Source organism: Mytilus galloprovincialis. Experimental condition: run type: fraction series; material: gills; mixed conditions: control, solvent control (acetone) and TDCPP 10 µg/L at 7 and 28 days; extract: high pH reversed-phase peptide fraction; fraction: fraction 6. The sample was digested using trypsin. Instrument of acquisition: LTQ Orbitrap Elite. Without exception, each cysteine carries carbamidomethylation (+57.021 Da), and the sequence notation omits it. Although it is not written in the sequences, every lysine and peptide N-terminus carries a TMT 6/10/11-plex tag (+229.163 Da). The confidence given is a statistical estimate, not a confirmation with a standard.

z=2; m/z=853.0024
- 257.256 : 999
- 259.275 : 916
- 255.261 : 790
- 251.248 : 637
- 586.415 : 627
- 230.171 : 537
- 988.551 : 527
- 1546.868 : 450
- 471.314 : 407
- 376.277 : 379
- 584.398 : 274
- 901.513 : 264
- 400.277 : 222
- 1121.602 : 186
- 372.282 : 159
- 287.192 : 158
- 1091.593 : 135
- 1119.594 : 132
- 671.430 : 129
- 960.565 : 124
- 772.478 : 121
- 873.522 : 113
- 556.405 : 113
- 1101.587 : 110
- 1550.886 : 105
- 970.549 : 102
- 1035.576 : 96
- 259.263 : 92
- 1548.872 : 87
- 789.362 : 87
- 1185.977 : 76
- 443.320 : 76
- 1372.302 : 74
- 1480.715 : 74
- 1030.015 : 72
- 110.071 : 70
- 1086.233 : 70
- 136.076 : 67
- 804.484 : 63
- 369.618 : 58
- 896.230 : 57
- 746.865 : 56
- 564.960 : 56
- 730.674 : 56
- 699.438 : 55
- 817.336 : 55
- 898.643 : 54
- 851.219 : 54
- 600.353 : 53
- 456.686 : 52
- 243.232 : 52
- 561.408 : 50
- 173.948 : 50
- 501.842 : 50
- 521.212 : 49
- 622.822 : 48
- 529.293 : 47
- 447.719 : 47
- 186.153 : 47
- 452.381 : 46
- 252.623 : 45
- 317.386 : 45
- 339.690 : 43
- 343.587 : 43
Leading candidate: GLALSTESMPIK, high
Theoretical neutral mass: 1703.9897 Da; Mass error: +0.3 ppm; Share of listed intensity explained: 44%; Backbone bonds with an ion: 10 of 11; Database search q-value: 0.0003; Protein: Eukaryotic translation initiation factor 2 subunit 1 (MGAL_10B055447, A0A8B6DKW8); Protein positions: 232-243; Protein's organism: Mytilus galloprovincialis; Precursor neutral mass: 1703.990 Da; Order not fixed by the main ion series: P10-I11
Assigned peaks:
586.415,y3
230.171,cleaved tag
988.551,b8
471.314,b3
376.277,y1
584.398,b4
901.513,b7
400.277,b2
1121.602,y8
372.282,a2
287.192,b1
1091.593,a9
1119.594,b9
671.430,b5
772.478,b6
873.522,a7
556.405,a4
1101.587,b9-H2O
970.549,b8-H2O
443.320,a3
804.484,y5